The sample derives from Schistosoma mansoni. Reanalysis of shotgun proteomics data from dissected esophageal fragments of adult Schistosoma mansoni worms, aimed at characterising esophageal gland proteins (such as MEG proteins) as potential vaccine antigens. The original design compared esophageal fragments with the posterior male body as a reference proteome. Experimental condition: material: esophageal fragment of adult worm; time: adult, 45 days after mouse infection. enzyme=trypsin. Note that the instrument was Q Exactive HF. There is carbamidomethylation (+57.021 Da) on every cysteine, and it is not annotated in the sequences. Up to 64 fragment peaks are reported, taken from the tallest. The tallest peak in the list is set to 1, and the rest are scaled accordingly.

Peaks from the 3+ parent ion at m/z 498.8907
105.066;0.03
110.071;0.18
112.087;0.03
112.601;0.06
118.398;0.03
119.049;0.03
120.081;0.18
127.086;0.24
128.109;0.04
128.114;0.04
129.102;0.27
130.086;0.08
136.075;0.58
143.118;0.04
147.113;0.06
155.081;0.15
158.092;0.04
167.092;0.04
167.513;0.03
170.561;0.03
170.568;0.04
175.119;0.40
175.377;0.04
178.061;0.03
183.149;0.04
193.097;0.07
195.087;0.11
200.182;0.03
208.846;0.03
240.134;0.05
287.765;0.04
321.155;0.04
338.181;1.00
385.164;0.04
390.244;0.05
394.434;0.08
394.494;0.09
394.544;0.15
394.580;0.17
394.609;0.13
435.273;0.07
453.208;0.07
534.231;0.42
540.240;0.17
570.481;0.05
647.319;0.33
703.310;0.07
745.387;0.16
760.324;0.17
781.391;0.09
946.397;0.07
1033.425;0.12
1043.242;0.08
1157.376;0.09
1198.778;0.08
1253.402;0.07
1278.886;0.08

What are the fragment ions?
y_1 (175.12), y_2 (338.18), y_3 (453.21), y_4 (540.24), y_5 (703.31), y_6 (760.32), y_8 (946.40), y_9 (1033.43), b_2 (155.08), y_1-NH3 (158.09), y_2-NH3 (321.16), a_2 (127.09), int. GH-CO (167.09), int. GH (195.09), imm H (110.07), imm R-NH3 (112.09), imm Y (136.08)

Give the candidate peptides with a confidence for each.
GPIGHSGEGYSDYR - high, 99%

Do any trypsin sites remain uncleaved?
Missed cleavages: none.

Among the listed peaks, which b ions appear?
b2.

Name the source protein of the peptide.
Putative heterogeneous nuclear ribonucleoprotein (Hnrnp) (A0A3Q0KU69), residues 452 to 465.

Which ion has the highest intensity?
m/z 338.181 is labelled y_2, which refers to the last 2 residues (YR), charge 1+.